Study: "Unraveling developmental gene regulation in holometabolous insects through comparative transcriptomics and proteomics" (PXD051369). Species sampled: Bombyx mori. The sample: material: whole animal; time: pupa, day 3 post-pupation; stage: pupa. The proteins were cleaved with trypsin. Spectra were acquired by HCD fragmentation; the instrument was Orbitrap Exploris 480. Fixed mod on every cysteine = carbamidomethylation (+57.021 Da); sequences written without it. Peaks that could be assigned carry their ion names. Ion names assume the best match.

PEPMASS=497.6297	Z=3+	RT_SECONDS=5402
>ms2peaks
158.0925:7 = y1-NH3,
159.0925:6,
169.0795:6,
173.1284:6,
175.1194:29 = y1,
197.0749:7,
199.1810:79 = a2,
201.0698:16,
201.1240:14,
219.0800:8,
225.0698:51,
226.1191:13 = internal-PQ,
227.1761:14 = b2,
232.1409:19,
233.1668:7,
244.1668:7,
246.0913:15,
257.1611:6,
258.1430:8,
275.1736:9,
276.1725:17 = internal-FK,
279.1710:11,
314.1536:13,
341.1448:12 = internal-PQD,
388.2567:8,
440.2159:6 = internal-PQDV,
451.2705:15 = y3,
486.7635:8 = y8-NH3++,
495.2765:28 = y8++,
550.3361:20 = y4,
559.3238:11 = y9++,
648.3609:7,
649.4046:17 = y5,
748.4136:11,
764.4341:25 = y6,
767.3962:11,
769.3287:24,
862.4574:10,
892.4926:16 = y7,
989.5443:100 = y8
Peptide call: LIFKPQDVVYIR
Match confidence: near certain, 99%
Other contenders: n/a
Modifications: none
Elemental formula: C72H115N17O17
Theoretical neutral mass: 1489.8657 Da
Precursor mass error: +1.1 ppm